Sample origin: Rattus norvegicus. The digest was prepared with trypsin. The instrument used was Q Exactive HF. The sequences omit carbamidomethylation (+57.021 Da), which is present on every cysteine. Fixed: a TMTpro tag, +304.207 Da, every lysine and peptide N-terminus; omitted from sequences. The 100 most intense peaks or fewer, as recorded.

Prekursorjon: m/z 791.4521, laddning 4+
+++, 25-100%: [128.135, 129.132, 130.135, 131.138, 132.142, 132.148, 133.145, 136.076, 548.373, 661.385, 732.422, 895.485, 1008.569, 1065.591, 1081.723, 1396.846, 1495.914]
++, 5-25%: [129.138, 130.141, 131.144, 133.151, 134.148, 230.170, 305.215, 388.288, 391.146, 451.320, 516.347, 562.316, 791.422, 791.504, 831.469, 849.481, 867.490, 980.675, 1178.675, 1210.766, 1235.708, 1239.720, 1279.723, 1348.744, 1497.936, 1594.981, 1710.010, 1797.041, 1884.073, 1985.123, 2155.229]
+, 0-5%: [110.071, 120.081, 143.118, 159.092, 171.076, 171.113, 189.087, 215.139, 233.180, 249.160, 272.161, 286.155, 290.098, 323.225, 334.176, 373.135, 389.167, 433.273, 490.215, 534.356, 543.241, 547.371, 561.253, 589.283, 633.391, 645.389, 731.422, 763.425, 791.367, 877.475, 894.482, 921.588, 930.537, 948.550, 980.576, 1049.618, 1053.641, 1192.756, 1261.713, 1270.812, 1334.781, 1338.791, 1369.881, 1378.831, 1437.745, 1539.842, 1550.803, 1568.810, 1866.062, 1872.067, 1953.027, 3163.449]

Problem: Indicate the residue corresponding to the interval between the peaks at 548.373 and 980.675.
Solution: The two peaks differ by 432.302; this matches lysine (K) with a TMTpro tag, residue mass 432.302.

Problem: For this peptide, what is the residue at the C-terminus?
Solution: K, that is, lysine.

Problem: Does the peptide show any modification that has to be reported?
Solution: No, none.

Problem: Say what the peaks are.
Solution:
| m/z | ion |
|---|---|
| 451.320 | y1 |
| 548.373 | y2 |
| 980.675 | y3 |
| 1081.723 | y4 |
| 1210.766 | y5 |
| 1396.846 | y6 |
| 1495.914 | y7 |
| 1594.981 | y8 |
| 1710.010 | y9 |
| 1797.041 | y10 |
| 1884.073 | y11 |
| 1985.123 | y12 |
| 2155.229 | y14 |
| 433.273 | b1 |
| 562.316 | b2 |
| 661.385 | b3 |
| 732.422 | b4 |
| 895.485 | b5 |
| 1008.569 | b6 |
| 1065.591 | b7 |
| 1178.675 | b8 |
| 1279.723 | b9 |
| 1568.810 | b12 |
| 1953.027 | b15 |
| 1192.756 | y5-H2O |
| 1378.831 | y6-H2O |
| 1866.062 | y11-H2O |
| 877.475 | b5-H2O |
| 1261.713 | b9-H2O |
| 1348.744 | b10-H2O |
| 1550.803 | b12-H2O |
| 633.391 | a3 |
| 867.490 | a5 |
| 980.576 | a6 |
| 143.118 | int. VA-CO |
| 171.076 | int. TS-H2O |
| 171.113 | int. VA |
| 189.087 | int. TS |
| 215.139 | int. IT |
| 272.161 | int. GIT |
| 286.155 | int. VW |
| 290.098 | int. SSD |
| 334.176 | int. VAY |
| 389.167 | int. SSDV |
| 391.146 | int. TSSD |
| 516.347 | int. TK-H2O |
| 534.356 | int. TK |
| 849.481 | int. WETK |
| 136.076 | imm(Y) |
| 159.092 | imm(W) |
| 305.215 | tag ion |
| 128.135 | reporter ion |
| 129.132 | reporter ion |
| 129.138 | reporter ion |
| 130.135 | reporter ion |
| 130.141 | reporter ion |
| 131.138 | reporter ion |
| 131.144 | reporter ion |
| 132.142 | reporter ion |
| 132.148 | reporter ion |
| 133.145 | reporter ion |
| 133.151 | reporter ion |
| 134.148 | reporter ion |

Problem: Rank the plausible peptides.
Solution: QEVAYIGITSSDVVWETKPK (prob. 99%)

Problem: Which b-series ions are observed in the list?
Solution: b1, b2, b3, b4, b5, b6, b7, b8, b9, b12 and b15.

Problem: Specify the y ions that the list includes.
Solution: y1, y2, y3, y4, y5, y6, y7, y8, y9, y10, y11, y12 and y14.